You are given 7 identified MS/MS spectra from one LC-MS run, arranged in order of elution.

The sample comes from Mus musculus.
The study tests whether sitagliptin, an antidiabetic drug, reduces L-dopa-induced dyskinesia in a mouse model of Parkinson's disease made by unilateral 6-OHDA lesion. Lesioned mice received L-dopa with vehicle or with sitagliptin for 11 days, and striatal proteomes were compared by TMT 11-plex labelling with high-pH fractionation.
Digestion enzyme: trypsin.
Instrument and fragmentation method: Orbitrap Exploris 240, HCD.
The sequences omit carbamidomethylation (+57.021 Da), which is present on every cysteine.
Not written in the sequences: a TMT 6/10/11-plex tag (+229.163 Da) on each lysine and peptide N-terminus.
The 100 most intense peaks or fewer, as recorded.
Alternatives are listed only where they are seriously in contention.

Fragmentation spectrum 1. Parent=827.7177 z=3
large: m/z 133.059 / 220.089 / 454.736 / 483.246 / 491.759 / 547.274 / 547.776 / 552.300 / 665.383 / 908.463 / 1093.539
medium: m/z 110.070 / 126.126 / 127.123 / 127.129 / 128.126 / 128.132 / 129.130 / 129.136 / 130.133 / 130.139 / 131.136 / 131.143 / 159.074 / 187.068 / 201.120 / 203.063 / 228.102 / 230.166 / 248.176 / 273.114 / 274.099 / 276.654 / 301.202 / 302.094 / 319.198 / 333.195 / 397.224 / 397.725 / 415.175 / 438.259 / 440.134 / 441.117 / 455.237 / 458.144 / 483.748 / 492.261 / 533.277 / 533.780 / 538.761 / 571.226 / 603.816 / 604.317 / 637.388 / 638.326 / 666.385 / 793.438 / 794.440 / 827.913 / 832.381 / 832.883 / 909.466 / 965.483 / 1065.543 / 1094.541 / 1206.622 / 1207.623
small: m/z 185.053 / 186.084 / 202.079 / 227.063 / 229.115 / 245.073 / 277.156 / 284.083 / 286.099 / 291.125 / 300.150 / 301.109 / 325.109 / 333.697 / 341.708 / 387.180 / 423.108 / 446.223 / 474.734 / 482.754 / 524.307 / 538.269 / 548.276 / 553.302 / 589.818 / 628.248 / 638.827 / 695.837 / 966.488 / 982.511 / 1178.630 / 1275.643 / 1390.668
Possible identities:
#1 AHNLQDGQLS(-h2o)DTGDLGEDIASN (0.85)
Molecular formula: C99[13C]4H162N29[15N]O41
Share of listed intensity explained: 84%
Backbone bonds with an ion: 15 of 21
Precursor neutral mass: 2480.131 Da
Residues whose order the peaks leave open: T12-D14, L15-I19
Annotated peaks:
mz,ion
547.274,b8++
133.059,y1+
665.383,b4+
552.300,b3+
1093.539,b8+
220.089,y2+
908.463,b6+
483.246,b7++
454.736,b6++
547.776,b8++ M+1
276.654,b3++
438.259,b2+
603.816,b9++
203.063,y2-NH3+
793.438,b5+
129.130,reporter ion
965.483,b7+
1206.622,b9+
397.224,b5++
1094.541,b8+ M+1
127.129,reporter ion
274.099,y3-NH3+
302.094,internal-GED
201.120,internal-DL-CO
126.126,reporter ion
230.166,whole tag
131.143,reporter ion
455.237,b6++ M+1
909.466,b6+ M+1
128.132,reporter ion
333.195,b4++
129.136,reporter ion
1065.543,a8+
128.126,reporter ion
538.761,b8-NH3++
159.074,internal-TG
130.139,reporter ion
130.133,reporter ion
415.175,internal-DLGE
604.317,b9++ M+1
483.748,b7++ M+1
637.388,a4+
832.381,b14++
187.068,internal-GE
1207.623,b9+ M+1
638.326,b10++
131.136,reporter ion
273.114,y3-H2O+
666.385,b4+ M+1
794.440,b5+ M+1
127.123,reporter ion
110.070,immonium H
832.883,b14++ M+1
301.202,b1+
397.725,b5++ M+1
1178.630,a9+
548.276,b8++ M+2
638.827,b10++ M+1
286.099,internal-S(-h2o)DT
446.223,b6-NH3++
245.073,internal-ED
301.109,internal-QDG
284.083,internal-GED-H2O
229.115,internal-DL
966.488,b7+ M+1
695.837,b11++
291.125,y3+
1275.643,b10+
474.734,b7-NH3++
333.697,b4++ M+1
524.307,a3+
227.063,internal-ED-H2O
553.302,b3+ M+1
1390.668,b11+
538.269,b8-H2O++
202.079,y2-H2O+
300.150,internal-LGE
186.084,internal-GQ
387.180,y4-NH3+
185.053,internal-S(-h2o)D
277.156,b3++ M+1

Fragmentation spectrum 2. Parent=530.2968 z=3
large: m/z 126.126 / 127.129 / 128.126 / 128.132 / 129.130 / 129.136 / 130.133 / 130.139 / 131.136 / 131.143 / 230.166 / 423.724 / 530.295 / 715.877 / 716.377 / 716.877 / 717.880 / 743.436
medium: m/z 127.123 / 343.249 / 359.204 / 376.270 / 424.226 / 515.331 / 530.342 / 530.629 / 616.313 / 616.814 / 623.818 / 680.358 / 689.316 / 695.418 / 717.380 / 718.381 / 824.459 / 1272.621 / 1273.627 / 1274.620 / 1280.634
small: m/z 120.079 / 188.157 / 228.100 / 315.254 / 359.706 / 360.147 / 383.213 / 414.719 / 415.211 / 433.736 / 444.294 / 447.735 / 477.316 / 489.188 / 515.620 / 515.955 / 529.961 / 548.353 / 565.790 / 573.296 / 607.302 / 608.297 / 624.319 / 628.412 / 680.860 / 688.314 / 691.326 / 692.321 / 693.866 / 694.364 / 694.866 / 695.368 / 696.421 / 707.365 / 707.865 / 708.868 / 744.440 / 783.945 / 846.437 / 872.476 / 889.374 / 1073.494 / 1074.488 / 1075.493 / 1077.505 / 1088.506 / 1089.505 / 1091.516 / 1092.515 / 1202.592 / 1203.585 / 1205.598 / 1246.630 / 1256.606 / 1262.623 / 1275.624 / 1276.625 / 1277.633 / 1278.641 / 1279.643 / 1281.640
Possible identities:
#1 ITALDEFATK, carrying a sodium ion in place of a proton (+21.982 Da) at an undetermined site (0.90)
Precursor neutral mass: 1587.869 Da
Annotated peaks:
mz,ion
530.295,precursor+++
129.130,reporter ion
230.166,whole tag
129.136,reporter ion
126.126,reporter ion
130.133,reporter ion
127.129,reporter ion
128.132,reporter ion
131.143,reporter ion
130.139,reporter ion
743.436,b5+
128.126,reporter ion
423.724,y5++
131.136,reporter ion
530.629,precursor+++ M+1
127.123,reporter ion
623.818,y9++
695.418,y4+
530.342,y3-H2O+
343.249,b1+
424.226,y5++ M+1
515.331,b3+
376.270,y1+
315.254,a1+
744.440,b5+ M+1
444.294,b2+
628.412,b4+
624.319,y9++ M+1
1246.630,y9+
414.719,y5-H2O++
696.421,y4+ M+1
477.316,y2+
548.353,y3+
415.211,y5-NH3++
120.079,immonium F
573.296,y8++
846.437,y5+

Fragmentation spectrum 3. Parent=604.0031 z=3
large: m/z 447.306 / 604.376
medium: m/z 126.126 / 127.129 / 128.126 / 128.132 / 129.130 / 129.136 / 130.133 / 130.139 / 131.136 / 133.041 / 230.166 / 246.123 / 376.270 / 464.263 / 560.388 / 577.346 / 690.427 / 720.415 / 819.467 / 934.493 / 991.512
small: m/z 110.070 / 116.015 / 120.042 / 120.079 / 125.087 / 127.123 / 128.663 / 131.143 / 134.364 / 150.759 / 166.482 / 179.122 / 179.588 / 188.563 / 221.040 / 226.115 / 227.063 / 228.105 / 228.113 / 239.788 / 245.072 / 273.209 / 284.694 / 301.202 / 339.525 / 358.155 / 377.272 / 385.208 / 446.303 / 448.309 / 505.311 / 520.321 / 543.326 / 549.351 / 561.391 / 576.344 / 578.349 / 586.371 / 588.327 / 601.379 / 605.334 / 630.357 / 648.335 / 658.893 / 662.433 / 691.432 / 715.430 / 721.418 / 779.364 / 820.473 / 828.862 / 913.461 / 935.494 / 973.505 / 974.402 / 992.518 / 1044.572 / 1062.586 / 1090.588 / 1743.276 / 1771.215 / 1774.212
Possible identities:
#1 AYLLEN(deam)GVCIAK (0.98)
Molecular formula: C76[13C]8H138N16[15N]2O23S
Share of listed intensity explained: 72%
Backbone bonds with an ion: 11 of 11
Precursor neutral mass: 1808.987 Da
Residues whose order the peaks leave open: none
Annotated peaks:
mz,ion
447.306,y2+
376.270,y1+
577.346,b3+
690.427,b4+
991.512,b7+
129.130,reporter ion
720.415,y4+
230.166,whole tag
464.263,b2+
560.388,y3+
128.126,reporter ion
129.136,reporter ion
130.133,reporter ion
934.493,b6+
128.132,reporter ion
131.136,reporter ion
130.139,reporter ion
126.126,reporter ion
133.041,immonium C(cam)
127.129,reporter ion
819.467,b5+
127.123,reporter ion
578.349,b3+ M+1
131.143,reporter ion
992.518,b7+ M+1
549.351,a3+
691.432,b4+ M+1
301.202,b1+
935.494,b6+ M+1
245.072,internal-EN(deam)
1062.586,a8+
1090.588,b8+
820.473,b5+ M+1
227.063,internal-EN(deam)-H2O
721.418,y4+ M+1
561.391,y3+ M+1
448.309,y2+ M+1
377.272,y1+ M+1
662.433,a4+
973.505,b7-H2O+
358.155,internal-LEN(deam)
273.209,a1+

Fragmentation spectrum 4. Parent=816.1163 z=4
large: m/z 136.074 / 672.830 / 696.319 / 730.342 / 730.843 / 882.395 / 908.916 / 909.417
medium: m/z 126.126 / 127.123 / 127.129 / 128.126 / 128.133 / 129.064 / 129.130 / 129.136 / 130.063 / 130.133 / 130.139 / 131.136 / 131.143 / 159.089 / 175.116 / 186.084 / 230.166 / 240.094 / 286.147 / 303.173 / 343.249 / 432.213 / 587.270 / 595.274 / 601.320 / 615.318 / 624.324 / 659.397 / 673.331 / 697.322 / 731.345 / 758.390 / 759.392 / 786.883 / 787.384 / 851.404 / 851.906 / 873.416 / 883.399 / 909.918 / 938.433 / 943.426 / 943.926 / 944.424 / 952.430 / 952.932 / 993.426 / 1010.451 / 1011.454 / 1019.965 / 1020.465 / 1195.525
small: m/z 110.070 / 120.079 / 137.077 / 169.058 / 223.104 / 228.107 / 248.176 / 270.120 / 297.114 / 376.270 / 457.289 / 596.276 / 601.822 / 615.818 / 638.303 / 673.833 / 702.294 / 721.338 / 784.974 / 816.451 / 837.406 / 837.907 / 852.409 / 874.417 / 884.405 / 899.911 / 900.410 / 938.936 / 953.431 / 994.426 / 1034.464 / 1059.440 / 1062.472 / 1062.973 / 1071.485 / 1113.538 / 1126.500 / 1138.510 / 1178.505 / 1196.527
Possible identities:
#1 LNWDDRTVN(deam)DLEDSYGQQWTYEQR (0.99)
Molecular formula: C139[13C]4H206N37[15N]O50
Share of listed intensity explained: 86%
Backbone bonds with an ion: 20 of 23
Precursor neutral mass: 3260.436 Da
Residues whose order the peaks leave open: W3-D4, R6-V8
Annotated peaks:
mz,ion
136.074,immonium Y
730.342,b10++
696.319,y5+
672.830,b9++
882.395,y6+
908.916,b13++
909.417,b13++ M+1
730.843,b10++ M+1
595.274,y4+
673.331,b9++ M+1
758.390,b4+
159.089,immonium W
303.173,y2+
952.932,b14++ M+1
952.430,b14++
230.166,whole tag
883.399,y6+ M+1
1010.451,y7+
129.130,reporter ion
943.426,b14-H2O++
786.883,b11++
851.404,b12++
697.322,y5+ M+1
175.116,y1+
909.918,b13++ M+2
128.133,reporter ion
130.133,reporter ion
943.926,b14-H2O++ M+1
432.213,y3+
126.126,reporter ion
128.126,reporter ion
131.143,reporter ion
127.129,reporter ion
1011.454,y7+ M+1
130.139,reporter ion
873.416,b5+
993.426,y7-NH3+
851.906,b12++ M+1
129.136,reporter ion
787.384,b11++ M+1
186.084,internal-GQ
1195.525,y9+
615.318,b8++
127.123,reporter ion
131.136,reporter ion
759.392,b4+ M+1
731.345,b10++ M+2
286.147,y2-NH3+
343.249,b1+
944.424,b14-H2O++ M+2
673.833,b9++ M+2
596.276,y4+ M+1
137.077,immonium Y M+1
615.818,b8++ M+1
1062.472,b16++
721.338,b10-H2O++
994.426,y7-NH3+ M+1
1178.505,y9-NH3+
1126.500,b17++
953.431,b14++ M+2
457.289,b2+
1062.973,b16++ M+1
900.410,b13-H2O++ M+1
852.409,b12++ M+2
874.417,b5+ M+1
884.405,y6+ M+2
1113.538,b7-NH3+
1196.527,y9+ M+1
899.911,b13-H2O++
1138.510,y8+

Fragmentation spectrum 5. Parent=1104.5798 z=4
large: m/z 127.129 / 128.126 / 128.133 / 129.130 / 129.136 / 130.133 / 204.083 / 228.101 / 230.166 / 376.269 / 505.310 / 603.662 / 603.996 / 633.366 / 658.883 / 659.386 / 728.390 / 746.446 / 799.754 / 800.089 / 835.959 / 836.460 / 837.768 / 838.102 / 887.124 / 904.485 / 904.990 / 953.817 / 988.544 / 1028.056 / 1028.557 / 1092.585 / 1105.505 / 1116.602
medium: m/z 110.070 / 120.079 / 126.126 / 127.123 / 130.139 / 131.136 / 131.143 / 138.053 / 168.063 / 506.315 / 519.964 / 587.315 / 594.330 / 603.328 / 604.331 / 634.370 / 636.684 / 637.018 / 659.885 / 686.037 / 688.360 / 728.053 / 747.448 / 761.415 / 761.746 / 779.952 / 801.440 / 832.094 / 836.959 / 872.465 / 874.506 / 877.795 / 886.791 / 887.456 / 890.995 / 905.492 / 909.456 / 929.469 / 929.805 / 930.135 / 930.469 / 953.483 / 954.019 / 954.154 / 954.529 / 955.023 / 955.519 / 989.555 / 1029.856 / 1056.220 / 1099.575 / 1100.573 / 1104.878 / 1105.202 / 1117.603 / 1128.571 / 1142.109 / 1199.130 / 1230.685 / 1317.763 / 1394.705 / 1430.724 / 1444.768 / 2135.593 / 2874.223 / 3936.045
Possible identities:
#1 ELDTIASKPAGEHVFQVDNFEALNTIQNQLQEK picked at isotope +1 (0.90)
Molecular formula: C187[13C]12H316N47[15N]3O62
Share of listed intensity explained: 60%
Backbone bonds with an ion: 17 of 32
Precursor neutral mass: 4414.290 Da (M+1 peak)
Residues whose order the peaks leave open: E1-D3, A6-K8, P9-E12, F15-Q16, V17-E21, A22-L23, N24-I26
Annotated peaks:
mz,ion
633.366,y3+
129.130,reporter ion
376.269,y1+
505.310,y2+
128.126,reporter ion
746.446,y4+
728.390,b16+++ M+1
904.485,b13++
988.544,y6+
904.990,b13++ M+1
230.166,whole tag
128.133,reporter ion
836.460,b12++ M+1
1116.602,y7+
835.959,b12++
659.386,b8++ M+1
603.662,b13+++ M+1
658.883,b8++
130.133,reporter ion
129.136,reporter ion
127.129,reporter ion
603.996,b13+++ M+2
587.315,b3+
905.492,b13++ M+2
930.469,b21+++ M+3
747.448,y4+ M+1
131.143,reporter ion
1117.603,y7+ M+1
506.315,y2+ M+1
603.328,b13+++
131.136,reporter ion
634.370,y3+ M+1
110.070,immonium H
688.360,b4+
126.126,reporter ion
836.959,b12++ M+2
130.139,reporter ion
728.053,b16+++
604.331,b13+++ M+3
930.135,b21+++ M+2
929.805,b21+++ M+1
801.440,b5+
954.019,b14++
120.079,immonium F
929.469,b21+++
659.885,b8++ M+2
989.555,y6+ M+1
1099.575,y7-NH3+
1444.768,y10+
1100.573,y7-NH3+ M+1
127.123,reporter ion
874.506,y5+

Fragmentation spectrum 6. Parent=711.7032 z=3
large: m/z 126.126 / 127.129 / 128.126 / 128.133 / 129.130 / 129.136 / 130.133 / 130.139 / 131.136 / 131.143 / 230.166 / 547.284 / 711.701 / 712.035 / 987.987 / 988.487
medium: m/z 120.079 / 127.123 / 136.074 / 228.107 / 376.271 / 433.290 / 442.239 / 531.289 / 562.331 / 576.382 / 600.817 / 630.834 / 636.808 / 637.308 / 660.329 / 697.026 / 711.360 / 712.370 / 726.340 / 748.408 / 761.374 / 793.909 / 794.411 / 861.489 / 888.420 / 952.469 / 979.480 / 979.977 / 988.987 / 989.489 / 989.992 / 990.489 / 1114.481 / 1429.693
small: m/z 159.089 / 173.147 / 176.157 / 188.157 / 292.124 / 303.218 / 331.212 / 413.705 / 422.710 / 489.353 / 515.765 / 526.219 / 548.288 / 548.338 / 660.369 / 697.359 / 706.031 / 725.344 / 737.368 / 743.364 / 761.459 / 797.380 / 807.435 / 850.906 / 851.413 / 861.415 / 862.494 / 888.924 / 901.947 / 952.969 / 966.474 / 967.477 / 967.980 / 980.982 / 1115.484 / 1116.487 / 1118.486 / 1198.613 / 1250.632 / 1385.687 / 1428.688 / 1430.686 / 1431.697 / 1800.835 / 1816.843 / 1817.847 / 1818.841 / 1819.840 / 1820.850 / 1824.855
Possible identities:
#1 TTDIFQTVDLWEGK plus a sodium ion in place of a proton (+21.982 Da), site not determined (0.90)
Precursor neutral mass: 2132.088 Da
Annotated peaks:
mz,ion
711.701,precursor+++
712.035,precursor+++ M+1
129.130,reporter ion
129.136,reporter ion
130.133,reporter ion
131.143,reporter ion
127.129,reporter ion
128.133,reporter ion
128.126,reporter ion
126.126,reporter ion
131.136,reporter ion
230.166,whole tag
130.139,reporter ion
547.284,b3+
127.123,reporter ion
793.909,y11++
120.079,immonium F
861.489,y5+
433.290,y2+
376.271,y1+
794.411,y11++ M+1
712.370,precursor+++ M+2
748.408,y4+
562.331,y3+
660.369,b4+
1198.613,y8+
331.212,b1+
737.368,y10++
807.435,b5+
159.089,immonium W
548.288,b3+ M+1
862.494,y5+ M+1
303.218,a1+
901.947,y13++
706.031,precursor-NH3+++
1385.687,b10+

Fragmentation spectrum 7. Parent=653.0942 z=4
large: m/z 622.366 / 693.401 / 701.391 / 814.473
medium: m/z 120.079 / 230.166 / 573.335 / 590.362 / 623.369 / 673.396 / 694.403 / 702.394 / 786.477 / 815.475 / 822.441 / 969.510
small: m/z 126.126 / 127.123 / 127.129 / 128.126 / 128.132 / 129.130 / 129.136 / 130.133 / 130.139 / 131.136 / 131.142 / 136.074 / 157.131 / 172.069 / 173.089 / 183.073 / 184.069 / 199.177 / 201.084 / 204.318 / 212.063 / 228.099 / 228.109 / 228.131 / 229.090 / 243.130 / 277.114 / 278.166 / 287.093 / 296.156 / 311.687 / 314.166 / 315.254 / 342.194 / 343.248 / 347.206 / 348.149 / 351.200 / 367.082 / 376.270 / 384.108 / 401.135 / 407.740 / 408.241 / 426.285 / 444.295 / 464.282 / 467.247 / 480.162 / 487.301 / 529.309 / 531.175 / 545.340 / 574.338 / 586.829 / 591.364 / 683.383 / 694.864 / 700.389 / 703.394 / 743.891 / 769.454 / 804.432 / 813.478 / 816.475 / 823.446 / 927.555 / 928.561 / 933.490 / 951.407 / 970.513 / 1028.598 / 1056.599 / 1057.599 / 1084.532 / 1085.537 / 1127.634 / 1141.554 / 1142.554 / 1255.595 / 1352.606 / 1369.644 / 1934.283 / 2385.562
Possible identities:
#1 ITEQLIEAINNGDFEAYT(-h2o)K (0.90)
Molecular formula: C112[13C]8H187N25[15N]2O37
Share of listed intensity explained: 86%
Backbone bonds with an ion: 17 of 18
Precursor neutral mass: 2608.348 Da
Residues whose order the peaks leave open: Y17-T18
Annotated peaks:
mz,ion
701.391,b4+
814.473,b5+
693.401,y4+
622.366,y3+
573.335,b3+
702.394,b4+ M+1
822.441,y5+
120.079,immonium F
815.475,b5+ M+1
969.510,y6+
673.396,a4+
623.369,y3+ M+1
230.166,whole tag
694.403,y4+ M+1
786.477,a5+
130.133,reporter ion
1141.554,y8+
128.132,reporter ion
343.248,b1+
131.142,reporter ion
927.555,b6+
129.130,reporter ion
130.139,reporter ion
128.126,reporter ion
243.130,internal-IE
1056.599,b7+
229.090,internal-NN
804.432,y5-H2O+
970.513,y6+ M+1
136.074,immonium Y
131.136,reporter ion
444.295,b2+
126.126,reporter ion
201.084,internal-EA
129.136,reporter ion
376.270,y1+
127.123,reporter ion
823.446,y5+ M+1
173.089,internal-EA-CO
314.166,internal-IEA
277.114,internal-FE
228.131,internal-IN
287.093,internal-NGD
311.687,y3++
127.129,reporter ion
928.561,b6+ M+1
347.206,y4++
401.135,internal-NNGD
574.338,b3+ M+1
545.340,a3+
1084.532,y7+
426.285,b2-H2O+
683.383,b4-H2O+
1057.599,b7+ M+1
1255.595,y9+
315.254,a1+
172.069,internal-NG
1127.634,b8+
703.394,b4+ M+2
1352.606,y10-NH3+
183.073,internal-EA-H2O
296.156,internal-IEA-H2O
1085.537,y7+ M+1
348.149,internal-FEA
816.475,b5+ M+2
1028.598,a7+
1369.644,y10+
1142.554,y8+ M+1